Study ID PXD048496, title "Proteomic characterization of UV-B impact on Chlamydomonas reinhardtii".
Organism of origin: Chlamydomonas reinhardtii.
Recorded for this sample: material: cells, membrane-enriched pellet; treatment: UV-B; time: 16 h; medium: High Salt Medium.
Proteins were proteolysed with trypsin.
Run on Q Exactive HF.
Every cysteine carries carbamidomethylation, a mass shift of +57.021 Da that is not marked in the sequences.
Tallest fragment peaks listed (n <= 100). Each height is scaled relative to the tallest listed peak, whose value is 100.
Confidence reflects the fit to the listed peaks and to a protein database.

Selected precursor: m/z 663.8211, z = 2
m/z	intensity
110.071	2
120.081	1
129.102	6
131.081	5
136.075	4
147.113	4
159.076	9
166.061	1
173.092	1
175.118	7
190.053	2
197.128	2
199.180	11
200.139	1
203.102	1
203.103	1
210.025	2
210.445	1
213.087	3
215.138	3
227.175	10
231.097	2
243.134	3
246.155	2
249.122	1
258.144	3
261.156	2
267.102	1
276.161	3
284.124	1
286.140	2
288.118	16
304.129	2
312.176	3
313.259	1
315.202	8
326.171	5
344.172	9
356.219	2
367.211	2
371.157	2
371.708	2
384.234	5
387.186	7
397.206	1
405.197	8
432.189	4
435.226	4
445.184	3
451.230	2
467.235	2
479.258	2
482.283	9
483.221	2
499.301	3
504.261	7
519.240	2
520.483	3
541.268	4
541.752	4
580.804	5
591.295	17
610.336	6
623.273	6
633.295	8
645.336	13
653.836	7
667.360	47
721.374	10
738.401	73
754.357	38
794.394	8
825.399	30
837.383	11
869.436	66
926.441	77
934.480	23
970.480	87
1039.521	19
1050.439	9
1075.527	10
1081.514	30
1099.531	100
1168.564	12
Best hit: SAEITAYSVEEK
Est. probability: 0.90
PTMs: none | Formula: C57H91N13O23 | Calculated mass: 1325.6351 Da | Precursor error: -5.6 ppm | Cleavages seen: 9 of 11 | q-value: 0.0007 | Peptide ends: one end was not made by the enzyme
Peak labels:
mz,ion
129.102,y1-H2O
131.081,a2
136.075,immonium Y
147.113,y1
159.076,b2
258.144,y2-H2O
288.118,b3
387.186,y3-H2O
405.197,y3
504.261,y4
591.295,y5
754.357,y6
825.399,y7
926.441,y8
1039.521,y9
1168.564,y10